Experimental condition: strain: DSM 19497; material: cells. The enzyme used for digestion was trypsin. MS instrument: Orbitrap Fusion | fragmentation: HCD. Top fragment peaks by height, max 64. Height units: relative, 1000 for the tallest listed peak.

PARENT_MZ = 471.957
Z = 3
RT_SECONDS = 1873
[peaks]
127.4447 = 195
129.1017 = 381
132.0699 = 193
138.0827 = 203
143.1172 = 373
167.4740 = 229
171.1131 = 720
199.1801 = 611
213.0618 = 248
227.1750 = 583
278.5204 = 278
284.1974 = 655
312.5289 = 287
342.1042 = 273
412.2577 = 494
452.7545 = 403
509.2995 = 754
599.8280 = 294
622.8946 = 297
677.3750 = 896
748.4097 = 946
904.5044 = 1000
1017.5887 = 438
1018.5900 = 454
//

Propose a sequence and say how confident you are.
VALILGVAGAHPAPK
Reliability: 0.99

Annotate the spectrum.
- y1-H2O, 129.1017
- a2, 143.1172
- b2, 171.1131
- int(LI-CO), 199.1801
- int(LI), 227.1750
- b3, 284.1974
- y4, 412.2577
- y10++, 452.7545
- y11++, 509.2995
- y7, 677.3750
- y8, 748.4097
- y10, 904.5044
- y11, 1017.5887
- y11 isotope, 1018.5900

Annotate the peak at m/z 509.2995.
The signal at m/z 509.2995 is annotated y11++: the last 11 residues (LGVAGAHPAPK), charge 2+.

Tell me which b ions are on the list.
b2 and b3.

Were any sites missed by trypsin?
Zero.